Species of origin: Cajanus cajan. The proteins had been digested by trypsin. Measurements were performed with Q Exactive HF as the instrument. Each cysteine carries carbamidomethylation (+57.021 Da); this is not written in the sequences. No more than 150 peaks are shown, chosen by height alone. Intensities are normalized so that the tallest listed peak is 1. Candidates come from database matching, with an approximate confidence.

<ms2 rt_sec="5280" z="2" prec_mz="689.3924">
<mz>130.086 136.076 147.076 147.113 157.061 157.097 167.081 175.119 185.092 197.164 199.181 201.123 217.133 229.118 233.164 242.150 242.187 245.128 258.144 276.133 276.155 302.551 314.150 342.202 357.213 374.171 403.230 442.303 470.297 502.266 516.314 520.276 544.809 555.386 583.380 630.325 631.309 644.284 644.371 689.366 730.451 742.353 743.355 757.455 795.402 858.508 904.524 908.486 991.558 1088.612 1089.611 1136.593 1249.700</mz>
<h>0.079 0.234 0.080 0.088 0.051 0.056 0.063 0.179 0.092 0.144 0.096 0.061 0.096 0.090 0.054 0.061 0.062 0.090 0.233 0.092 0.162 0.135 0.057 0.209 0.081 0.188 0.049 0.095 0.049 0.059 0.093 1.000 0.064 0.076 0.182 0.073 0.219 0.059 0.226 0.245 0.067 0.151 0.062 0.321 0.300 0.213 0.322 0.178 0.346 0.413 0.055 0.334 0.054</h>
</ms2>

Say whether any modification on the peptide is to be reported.
No modifications to list.

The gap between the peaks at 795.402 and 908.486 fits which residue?
A difference of 113.084 is observed; it matches leucine or isoleucine (L/I), residue mass 113.084.

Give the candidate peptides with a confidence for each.
#1 KLDLIFQPFEK [0.99]

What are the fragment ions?
130.09  y1-NH3
147.11  y1
201.12  internal LD-CO
217.13  internal PF-CO
229.12  internal LD
242.19  b2
245.13  internal PF
258.14  y2-H2O
276.13  internal FQ
276.16  y2
342.20  internal LDL
357.21  b3
374.17  internal PFE
442.30  a4
470.30  b4
502.27  y4-H2O
520.28  y4
555.39  a5
583.38  b5
630.33  y5-H2O
631.31  y5-NH3
730.45  b6
795.40  y6
858.51  b7
908.49  y7
1136.59  y9